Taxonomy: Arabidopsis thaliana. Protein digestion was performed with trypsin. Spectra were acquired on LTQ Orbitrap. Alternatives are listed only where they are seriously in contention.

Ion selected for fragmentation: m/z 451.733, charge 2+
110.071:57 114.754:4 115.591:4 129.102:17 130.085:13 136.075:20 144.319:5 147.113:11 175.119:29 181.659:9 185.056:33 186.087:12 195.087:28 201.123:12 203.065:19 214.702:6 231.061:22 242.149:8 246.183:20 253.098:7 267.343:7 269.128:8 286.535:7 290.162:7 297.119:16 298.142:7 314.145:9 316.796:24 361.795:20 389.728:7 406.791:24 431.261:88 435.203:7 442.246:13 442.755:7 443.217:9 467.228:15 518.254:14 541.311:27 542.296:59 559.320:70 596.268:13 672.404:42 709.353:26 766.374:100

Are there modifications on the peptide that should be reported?
No modifications to list.

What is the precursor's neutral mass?
Taking the proton mass 1.00728 off the m/z and then multiplying by 2 gives 901.451 Da.

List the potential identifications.
DDIQGQVK [0.99]

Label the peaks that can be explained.
y1-H2O 129.10, y1-NH3 130.09, y1 147.11, a2 203.07, b2 231.06, y2 246.18, internal QGQ 314.15, y4 431.26, precursor-NH3++ 443.22, y5-NH3 542.30, y5 559.32, y6 672.40
Another precursor seems to contribute: HGIEYER (2+, m/z 452.22): y1 175.12, b2 195.09, y3 467.23, y4 596.27, y5 709.35, y6 766.37